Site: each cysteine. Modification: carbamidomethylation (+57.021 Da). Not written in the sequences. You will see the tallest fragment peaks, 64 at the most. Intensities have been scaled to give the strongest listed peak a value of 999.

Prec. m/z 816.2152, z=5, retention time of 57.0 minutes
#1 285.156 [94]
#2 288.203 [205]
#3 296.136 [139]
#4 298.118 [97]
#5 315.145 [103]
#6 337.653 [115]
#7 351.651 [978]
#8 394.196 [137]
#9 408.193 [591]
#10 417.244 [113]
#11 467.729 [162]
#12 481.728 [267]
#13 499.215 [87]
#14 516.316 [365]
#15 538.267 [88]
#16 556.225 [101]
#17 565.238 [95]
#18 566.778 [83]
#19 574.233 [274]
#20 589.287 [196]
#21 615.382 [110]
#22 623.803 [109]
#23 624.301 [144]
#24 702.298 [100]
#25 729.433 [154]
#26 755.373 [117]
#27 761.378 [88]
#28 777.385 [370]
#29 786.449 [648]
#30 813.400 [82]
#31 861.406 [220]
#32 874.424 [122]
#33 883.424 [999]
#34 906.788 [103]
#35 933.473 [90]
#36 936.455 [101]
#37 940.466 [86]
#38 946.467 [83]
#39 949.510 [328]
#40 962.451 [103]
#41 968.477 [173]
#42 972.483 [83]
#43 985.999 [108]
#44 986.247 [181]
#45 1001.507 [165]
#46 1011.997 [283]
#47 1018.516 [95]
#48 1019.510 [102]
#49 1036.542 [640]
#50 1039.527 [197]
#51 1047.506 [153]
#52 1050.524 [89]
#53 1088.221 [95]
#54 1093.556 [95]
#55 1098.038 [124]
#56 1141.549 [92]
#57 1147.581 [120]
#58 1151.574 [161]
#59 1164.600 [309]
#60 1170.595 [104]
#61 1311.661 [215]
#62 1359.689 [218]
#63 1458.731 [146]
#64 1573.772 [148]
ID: none found
Measured neutral mass: 4076.040 Da

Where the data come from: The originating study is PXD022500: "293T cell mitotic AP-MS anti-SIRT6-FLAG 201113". The sample analysed here came from Homo sapiens. Recorded for this sample: strain: HEK293T; material: cells; treatment: paclitaxel (mitotic arrest); time: mitosis; medium: DMEM with 10% fetal bovine serum; extract: anti-FLAG immunoprecipitation, in-gel digest. enzyme=trypsin. The peptide ions were fragmented by HCD; the mass spectrometer was Q Exactive HF.